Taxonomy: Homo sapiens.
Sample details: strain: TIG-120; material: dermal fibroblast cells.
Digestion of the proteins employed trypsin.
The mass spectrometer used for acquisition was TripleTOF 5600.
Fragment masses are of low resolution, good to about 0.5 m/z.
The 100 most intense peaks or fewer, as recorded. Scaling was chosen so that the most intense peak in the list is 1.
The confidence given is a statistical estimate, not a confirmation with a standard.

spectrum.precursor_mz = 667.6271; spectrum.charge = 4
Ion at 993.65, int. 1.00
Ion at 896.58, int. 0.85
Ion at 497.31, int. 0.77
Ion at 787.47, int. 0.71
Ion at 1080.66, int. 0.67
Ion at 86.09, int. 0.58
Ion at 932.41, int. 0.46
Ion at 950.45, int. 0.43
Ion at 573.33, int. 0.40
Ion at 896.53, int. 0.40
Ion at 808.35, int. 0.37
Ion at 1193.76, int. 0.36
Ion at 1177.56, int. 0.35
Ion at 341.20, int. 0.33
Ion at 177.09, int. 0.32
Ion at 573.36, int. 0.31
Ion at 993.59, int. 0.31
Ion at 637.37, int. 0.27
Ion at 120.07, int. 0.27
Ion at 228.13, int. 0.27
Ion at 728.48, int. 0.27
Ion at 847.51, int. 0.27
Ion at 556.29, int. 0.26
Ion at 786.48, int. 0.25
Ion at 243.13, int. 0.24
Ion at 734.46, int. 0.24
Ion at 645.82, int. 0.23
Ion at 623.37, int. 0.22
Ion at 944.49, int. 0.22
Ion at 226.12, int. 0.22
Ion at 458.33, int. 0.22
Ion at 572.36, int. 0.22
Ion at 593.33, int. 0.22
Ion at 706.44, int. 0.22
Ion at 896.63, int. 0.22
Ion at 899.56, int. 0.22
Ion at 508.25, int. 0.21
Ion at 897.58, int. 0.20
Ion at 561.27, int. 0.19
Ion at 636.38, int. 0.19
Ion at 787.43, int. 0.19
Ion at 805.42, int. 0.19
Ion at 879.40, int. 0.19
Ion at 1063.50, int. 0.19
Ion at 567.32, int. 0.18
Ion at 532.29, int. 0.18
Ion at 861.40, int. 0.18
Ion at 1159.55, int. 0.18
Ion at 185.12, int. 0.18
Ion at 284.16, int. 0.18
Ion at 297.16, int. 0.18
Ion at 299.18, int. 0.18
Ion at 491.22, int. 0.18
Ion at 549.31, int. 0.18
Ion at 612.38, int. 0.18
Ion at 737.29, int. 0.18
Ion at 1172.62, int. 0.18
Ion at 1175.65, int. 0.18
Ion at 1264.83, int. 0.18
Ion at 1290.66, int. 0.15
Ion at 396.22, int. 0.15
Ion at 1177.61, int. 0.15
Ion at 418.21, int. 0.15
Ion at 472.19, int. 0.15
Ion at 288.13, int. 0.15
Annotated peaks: y6 728.48, y8 +PA 896.58, y9 +P 993.65, y9^2 497.31, y10 +S 1080.66, y11 +L 1193.76, y12 +A 1264.83, b8 737.29, b9 +A 808.35, b10 +A 879.40, b11 +A 950.45, b12 +L 1063.50, b13 +N 1177.56, b14 +I 1290.66, b14^2 645.82, b10-H2O 861.40, b11-H2O 932.41, b13-H2O 1159.55, a2 177.09, y23^2 or y11-H2O 1175.65, Imm-L/I 86.09, Imm-F 120.07
What it could be:
- GFGGAMTDAAALNILALSPPAQNLLLK | 0.99
Modifications: none
Formula: C120H199N31O35S
Theoretical neutral mass: 2666.4466 Da
Precursor mass error: +12.3 ppm
Matched intensity: 46%
Cleavages seen: 13 of 26
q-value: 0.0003
Observed mass: 2666.479 Da
Order not fixed by the main ion series: G1-D8, P20-A21, Q22-K27